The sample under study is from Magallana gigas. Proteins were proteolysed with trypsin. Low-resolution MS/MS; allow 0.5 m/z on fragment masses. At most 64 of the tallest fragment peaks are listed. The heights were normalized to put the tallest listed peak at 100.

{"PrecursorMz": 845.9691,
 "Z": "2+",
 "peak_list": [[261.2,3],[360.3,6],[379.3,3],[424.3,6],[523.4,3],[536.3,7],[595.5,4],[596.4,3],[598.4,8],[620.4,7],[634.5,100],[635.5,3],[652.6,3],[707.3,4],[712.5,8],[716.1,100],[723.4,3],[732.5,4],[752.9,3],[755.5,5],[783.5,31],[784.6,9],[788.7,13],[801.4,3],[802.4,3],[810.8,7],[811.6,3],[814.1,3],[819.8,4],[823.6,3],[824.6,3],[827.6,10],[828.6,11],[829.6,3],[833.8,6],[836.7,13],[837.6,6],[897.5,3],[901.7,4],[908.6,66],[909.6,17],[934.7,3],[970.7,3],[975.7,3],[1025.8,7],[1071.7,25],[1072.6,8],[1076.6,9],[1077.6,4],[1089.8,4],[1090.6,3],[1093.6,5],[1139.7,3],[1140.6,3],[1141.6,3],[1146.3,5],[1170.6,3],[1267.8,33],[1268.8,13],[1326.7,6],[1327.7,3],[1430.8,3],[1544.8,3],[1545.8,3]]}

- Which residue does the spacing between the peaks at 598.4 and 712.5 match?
  Observed difference: 114.1. Matching residue: asparagine (N). Residue mass: 114.0.

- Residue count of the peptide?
  Residues: 14.

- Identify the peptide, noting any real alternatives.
  #1 FIYPVYPVNPNVLR, probability 99%

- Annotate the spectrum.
  598.4 = y(5) | 712.5 = y(6) | 811.6 = y(7) | 908.6 = y(8) | 1071.7 = y(9) | 1267.8 = y(11) | 634.5 = y(11)(2+) | 1430.8 = y(12) | 716.1 = y(12)(2+) | 261.2 = b(2) | 424.3 = b(3) | 620.4 = b(5) | 783.5 = b(6) | 1093.6 = b(9) | 1076.6 = b(9)-NH3 | 755.5 = a(6) | 836.7 = parent-H2O(2+) | 784.6 = b(6) 13C | 909.6 = y(8) 13C | 1072.6 = y(9) 13C | 1077.6 = b(9)-NH3 13C | 1268.8 = y(11) 13C

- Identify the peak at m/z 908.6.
  Peak m/z 908.6 -> y(8): the last 8 residues (PVNPNVLR), charge 1+.

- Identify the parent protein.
  Protocadherin Fat 4 (CGI_10011029, K1QB61), residues 6182 to 6195.

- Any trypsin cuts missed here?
  There are none.